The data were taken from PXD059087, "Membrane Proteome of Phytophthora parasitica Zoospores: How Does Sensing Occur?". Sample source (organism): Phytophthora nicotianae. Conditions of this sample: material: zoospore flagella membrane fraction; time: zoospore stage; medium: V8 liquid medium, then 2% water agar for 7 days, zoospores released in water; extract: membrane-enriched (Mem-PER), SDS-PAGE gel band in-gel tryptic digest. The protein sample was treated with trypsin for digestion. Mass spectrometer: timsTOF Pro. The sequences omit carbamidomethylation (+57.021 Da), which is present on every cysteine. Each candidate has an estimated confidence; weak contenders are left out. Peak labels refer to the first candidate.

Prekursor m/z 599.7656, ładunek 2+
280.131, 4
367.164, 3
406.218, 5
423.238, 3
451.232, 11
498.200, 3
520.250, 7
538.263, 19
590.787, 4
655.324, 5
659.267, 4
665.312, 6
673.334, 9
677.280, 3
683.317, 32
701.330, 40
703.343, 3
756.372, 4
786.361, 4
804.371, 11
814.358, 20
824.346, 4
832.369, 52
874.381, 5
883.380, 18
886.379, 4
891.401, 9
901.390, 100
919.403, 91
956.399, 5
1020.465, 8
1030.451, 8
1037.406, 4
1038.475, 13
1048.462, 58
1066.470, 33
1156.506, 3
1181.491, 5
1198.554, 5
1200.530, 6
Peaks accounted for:
  280.13 y2 +FN
  367.16 y3 +S
  498.20 y4 +M
  956.40 y8
  451.23 b4
  538.26 b5 +S
  701.33 b6 +Y
  832.37 b7 +M
  919.40 b8 +S
  1066.47 b9 +F
  520.25 b5-H2O
  683.32 b6-H2O
  814.36 b7-H2O
  901.39 b8-H2O
  1048.46 b9-H2O
  423.24 a4
  673.33 a6
  804.37 a7
  1038.48 a9
Peptide: ELAHSYMSFN (confidence 99%)
Chemical formula: C53H75N13O17S
Bonds covered: 7 of 9
Neutral mass: 1197.517 Da